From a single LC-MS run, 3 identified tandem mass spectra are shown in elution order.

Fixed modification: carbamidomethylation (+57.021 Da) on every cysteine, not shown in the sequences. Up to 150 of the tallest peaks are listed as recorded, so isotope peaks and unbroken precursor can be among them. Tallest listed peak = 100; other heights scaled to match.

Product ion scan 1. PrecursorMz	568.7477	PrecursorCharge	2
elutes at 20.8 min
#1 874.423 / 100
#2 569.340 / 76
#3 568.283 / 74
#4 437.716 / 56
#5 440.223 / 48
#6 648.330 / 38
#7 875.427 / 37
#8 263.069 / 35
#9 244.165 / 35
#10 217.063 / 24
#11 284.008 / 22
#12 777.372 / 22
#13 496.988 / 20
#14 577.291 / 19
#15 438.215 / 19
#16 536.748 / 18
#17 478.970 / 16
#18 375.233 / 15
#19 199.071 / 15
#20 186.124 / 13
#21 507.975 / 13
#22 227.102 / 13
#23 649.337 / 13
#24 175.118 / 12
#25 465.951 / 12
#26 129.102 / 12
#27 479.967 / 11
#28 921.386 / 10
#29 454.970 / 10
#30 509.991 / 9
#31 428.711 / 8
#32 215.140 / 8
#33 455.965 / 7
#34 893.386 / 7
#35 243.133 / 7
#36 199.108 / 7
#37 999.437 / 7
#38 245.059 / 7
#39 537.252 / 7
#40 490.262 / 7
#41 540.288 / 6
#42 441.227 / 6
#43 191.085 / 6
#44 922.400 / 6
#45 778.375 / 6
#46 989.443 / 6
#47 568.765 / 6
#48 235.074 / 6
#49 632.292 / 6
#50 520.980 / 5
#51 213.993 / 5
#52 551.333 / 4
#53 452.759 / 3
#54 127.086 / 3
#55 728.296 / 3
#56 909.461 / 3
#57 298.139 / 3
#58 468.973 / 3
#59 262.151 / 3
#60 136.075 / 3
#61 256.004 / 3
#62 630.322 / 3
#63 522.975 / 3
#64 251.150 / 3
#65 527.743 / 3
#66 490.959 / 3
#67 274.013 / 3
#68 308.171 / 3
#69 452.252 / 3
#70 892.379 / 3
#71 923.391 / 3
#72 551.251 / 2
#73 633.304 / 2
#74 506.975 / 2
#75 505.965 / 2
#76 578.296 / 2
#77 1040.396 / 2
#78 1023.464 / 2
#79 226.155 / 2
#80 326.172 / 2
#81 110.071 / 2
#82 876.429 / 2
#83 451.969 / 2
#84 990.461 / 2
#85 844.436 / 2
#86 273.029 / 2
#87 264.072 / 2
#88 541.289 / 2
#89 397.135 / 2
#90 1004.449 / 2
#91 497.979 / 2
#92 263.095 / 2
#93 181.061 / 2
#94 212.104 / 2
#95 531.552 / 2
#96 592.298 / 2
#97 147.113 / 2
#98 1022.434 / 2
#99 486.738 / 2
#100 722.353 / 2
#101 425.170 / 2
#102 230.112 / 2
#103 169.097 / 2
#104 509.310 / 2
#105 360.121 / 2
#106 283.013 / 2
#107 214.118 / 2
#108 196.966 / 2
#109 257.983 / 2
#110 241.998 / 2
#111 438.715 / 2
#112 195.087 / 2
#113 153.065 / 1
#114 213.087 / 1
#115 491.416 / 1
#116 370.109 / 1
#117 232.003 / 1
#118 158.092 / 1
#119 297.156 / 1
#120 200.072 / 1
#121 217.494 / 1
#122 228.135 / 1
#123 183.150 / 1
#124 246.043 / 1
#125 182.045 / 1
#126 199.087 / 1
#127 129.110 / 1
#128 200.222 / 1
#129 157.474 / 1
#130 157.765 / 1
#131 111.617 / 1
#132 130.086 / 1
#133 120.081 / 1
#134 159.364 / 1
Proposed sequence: M[Oxidation]DPEASDLSR 99%
Precursor mass error: -0.6 ppm
Protein match: Cartilage acidic protein 1 (CRTAC1, Q9NQ79)
Residues: 211-220
Residues whose order the peaks leave open: none
Matched peaks: 158.092 (y1-NH3), 175.118 (y1), 199.071 (b2-CH4SO), 199.108 (internal-PE-CO), 200.072 (b2-CH4SO iso1), 213.087 (internal-DP), 227.102 (internal-PE), 235.074 (a2), 245.059 (b2-H2O), 262.151 (y2), 263.069 (b2), 264.072 (b2 iso1), 298.139 (internal-PEA), 360.121 (b3), 375.233 (y3), 428.711 (y8-H2O^2+), 437.716 (y8^2+), 438.215 (y8^2+ iso1), 438.715 (y8^2+ iso2), 490.262 (y4), 536.748 (precursor-CH4SO^2+), 537.252 (precursor-CH4SO^2+ iso1), 577.291 (y5), 578.296 (y5 iso1), 630.322 (y6-H2O), 648.330 (y6), 649.337 (y6 iso1), 777.372 (y7), 778.375 (y7 iso1), 874.423 (y8), 875.427 (y8 iso1), 876.429 (y8 iso2), 989.443 (y9)

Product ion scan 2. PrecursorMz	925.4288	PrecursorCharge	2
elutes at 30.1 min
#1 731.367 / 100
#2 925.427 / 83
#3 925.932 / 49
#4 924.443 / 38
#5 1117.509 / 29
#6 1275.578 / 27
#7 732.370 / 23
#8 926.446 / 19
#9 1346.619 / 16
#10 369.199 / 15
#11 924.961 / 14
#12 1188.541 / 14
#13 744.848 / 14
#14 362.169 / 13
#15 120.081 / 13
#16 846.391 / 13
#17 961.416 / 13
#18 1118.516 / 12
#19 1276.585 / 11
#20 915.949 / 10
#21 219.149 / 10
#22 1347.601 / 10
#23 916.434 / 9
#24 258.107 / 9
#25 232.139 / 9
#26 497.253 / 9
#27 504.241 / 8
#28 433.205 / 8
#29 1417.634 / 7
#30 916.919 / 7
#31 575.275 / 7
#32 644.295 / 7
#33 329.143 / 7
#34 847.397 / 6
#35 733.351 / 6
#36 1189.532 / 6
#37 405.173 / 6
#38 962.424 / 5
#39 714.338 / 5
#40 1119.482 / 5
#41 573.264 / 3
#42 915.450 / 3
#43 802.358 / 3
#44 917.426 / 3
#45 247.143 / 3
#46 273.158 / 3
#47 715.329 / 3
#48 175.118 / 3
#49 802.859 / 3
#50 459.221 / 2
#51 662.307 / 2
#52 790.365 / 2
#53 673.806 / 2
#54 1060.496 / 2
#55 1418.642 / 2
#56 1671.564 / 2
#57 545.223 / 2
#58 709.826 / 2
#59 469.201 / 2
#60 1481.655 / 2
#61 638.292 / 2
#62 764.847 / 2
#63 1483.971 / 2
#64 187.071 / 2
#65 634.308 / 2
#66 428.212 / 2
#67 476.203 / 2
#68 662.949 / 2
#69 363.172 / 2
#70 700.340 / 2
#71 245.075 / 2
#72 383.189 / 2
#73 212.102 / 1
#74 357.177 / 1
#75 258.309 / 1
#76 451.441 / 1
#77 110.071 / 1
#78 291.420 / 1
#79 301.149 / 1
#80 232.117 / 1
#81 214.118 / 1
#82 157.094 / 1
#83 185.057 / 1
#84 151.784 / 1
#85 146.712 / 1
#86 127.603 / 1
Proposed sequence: FVDAAASAGVDDPHQHGR 99%
Precursor mass error: -3.9 ppm
Protein match: Cartilage acidic protein 1 (CRTAC1, Q9NQ79)
Residues: 276-293
Residues whose order the peaks leave open: F1-V2
Matched peaks: 110.071 (imm. H), 120.081 (imm. F), 157.094 (internal-GV), 175.118 (y1), 187.071 (internal-DA), 214.118 (internal-AAA), 219.149 (a2), 232.139 (y2), 247.143 (b2), 258.107 (internal-DAA), 301.149 (internal-AAAS), 329.143 (internal-DAAA), 357.177 (internal-VDAA), 362.169 (b3), 363.172 (b3 iso1), 369.199 (y3), 433.205 (b4), 497.253 (y4), 504.241 (b5), 575.275 (b6), 634.308 (y5), 638.292 (y12^2+), 644.295 (b7-H2O), 662.307 (b7), 673.806 (y13^2+), 714.338 (y6-NH3), 715.329 (b8-H2O), 731.367 (y6), 732.370 (y6 iso1), 733.351 (b8), 744.848 (y15^2+), 790.365 (b9), 802.358 (y16^2+), 802.859 (y16^2+ iso1), 846.391 (y7), 847.397 (y7 iso1), 916.434 (precursor-H2O^2+), 916.919 (precursor-NH3^2+), 917.426 (precursor-NH3^2+ iso1), 925.427 (precursor^2+), 925.932 (precursor^2+ iso1), 961.416 (y8), 962.424 (y8 iso1), 1060.496 (y9), 1117.509 (y10), 1118.516 (y10 iso1), 1119.482 (b12), 1188.541 (y11), 1275.578 (y12), 1276.585 (y12 iso1), 1346.619 (y13), 1417.634 (y14), 1418.642 (y14 iso1), 1481.655 (b15)

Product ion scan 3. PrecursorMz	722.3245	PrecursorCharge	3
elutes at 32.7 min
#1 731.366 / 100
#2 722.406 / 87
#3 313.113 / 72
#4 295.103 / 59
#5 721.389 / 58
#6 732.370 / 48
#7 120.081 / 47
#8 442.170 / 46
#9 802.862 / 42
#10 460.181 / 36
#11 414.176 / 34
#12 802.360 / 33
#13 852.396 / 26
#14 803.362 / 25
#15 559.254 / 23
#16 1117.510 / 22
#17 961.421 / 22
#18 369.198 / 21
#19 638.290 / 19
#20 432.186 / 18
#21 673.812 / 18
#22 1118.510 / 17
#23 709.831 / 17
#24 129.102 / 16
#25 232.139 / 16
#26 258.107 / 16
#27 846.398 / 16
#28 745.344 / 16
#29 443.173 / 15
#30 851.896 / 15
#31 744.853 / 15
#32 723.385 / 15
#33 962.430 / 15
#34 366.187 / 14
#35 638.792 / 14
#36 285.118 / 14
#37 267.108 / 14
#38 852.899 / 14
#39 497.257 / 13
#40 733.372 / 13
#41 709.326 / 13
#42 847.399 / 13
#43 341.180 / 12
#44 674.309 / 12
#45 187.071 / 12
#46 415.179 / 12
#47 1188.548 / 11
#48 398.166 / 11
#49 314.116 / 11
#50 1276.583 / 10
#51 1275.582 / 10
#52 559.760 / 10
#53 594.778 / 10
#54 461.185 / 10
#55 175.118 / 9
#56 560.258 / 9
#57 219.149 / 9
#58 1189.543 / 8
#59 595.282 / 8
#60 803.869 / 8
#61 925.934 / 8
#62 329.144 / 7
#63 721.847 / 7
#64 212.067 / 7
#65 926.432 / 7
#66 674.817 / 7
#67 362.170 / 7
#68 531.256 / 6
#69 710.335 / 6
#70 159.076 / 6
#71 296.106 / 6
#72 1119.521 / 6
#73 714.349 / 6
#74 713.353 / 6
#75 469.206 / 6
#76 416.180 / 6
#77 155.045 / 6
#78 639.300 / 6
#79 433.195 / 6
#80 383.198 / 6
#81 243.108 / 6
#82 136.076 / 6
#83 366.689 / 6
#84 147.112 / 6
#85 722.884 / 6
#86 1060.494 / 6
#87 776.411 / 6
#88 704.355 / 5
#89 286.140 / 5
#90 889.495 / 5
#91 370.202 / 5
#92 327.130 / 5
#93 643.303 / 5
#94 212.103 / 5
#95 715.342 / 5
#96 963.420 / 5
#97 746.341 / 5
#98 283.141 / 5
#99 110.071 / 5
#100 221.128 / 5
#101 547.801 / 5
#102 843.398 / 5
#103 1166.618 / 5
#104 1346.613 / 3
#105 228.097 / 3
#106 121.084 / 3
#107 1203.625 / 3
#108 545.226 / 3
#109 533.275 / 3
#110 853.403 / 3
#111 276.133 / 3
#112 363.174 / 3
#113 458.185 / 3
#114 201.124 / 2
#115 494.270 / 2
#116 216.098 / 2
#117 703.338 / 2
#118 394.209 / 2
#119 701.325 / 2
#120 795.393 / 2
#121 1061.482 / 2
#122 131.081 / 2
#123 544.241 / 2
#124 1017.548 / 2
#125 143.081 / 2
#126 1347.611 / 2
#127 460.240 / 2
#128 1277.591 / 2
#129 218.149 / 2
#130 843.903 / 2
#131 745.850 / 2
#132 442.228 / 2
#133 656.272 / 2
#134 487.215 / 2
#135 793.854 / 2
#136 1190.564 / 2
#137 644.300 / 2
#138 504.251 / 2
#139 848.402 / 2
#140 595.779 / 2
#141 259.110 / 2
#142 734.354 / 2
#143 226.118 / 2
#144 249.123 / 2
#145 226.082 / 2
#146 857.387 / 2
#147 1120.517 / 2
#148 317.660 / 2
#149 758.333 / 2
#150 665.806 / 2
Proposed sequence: [Acetyl]-DGTFVDAAASAGVDDPHQHGR 99%
Precursor mass error: -2.4 ppm
Protein match: Cartilage acidic protein 1 (CRTAC1, Q9NQ79)
Residues: 273-293
Residues whose order the peaks leave open: D1-F4
Matched peaks: 110.071 (imm. H), 120.081 (imm. F), 121.084 (imm. F iso1), 131.081 (internal-GT-CO), 143.081 (internal-AA), 159.076 (internal-GT), 175.118 (y1), 187.071 (a2), 216.098 (internal-SAG), 221.128 (internal-TF-CO), 232.139 (y2), 249.123 (internal-TF), 258.107 (internal-DAA), 259.110 (internal-DAA iso1), 286.140 (internal-VDA), 317.660 (y5^2+), 329.144 (internal-DAAA), 362.170 (internal-FVD), 363.174 (internal-PHQ), 366.187 (y6^2+), 366.689 (y6^2+ iso1), 369.198 (y3), 370.202 (y3 iso1), 497.257 (y4), 544.241 (b5-H2O), 559.254 (y10^2+), 559.760 (y10^2+ iso1), 560.258 (y10^2+ iso2), 594.778 (y11^2+), 595.282 (y11^2+ iso1), 595.779 (y11^2+ iso2), 638.290 (y12^2+), 638.792 (y12^2+ iso1), 673.812 (y13^2+), 674.309 (y13^2+ iso1), 674.817 (y13^2+ iso2), 709.326 (y14^2+), 709.831 (y14^2+ iso1), 710.335 (y14^2+ iso2), 714.349 (y6-NH3), 731.366 (y6), 732.370 (y6 iso1), 733.372 (y6 iso2), 744.853 (y15^2+), 793.854 (y16-NH3^2+), 802.360 (y16^2+), 802.862 (y16^2+ iso1), 803.362 (y16^2+ iso2), 803.869 (y16^2+ iso3), 846.398 (y7), 847.399 (y7 iso1), 848.402 (y7 iso2), 851.896 (y17^2+), 852.396 (y17^2+ iso1), 852.899 (y17^2+ iso2), 853.403 (y17^2+ iso3), 961.421 (y8), 962.430 (y8 iso1), 1060.494 (y9), 1117.510 (y10), 1118.510 (y10 iso1), 1119.521 (y10 iso2), 1120.517 (y10 iso3), 1188.548 (y11), 1189.543 (y11 iso1), 1275.582 (y12), 1276.583 (y12 iso1), 1277.591 (y12 iso2), 1346.613 (y13), 1347.611 (y13 iso1)

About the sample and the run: Origin (species): Homo sapiens. Spectra were acquired by HCD fragmentation.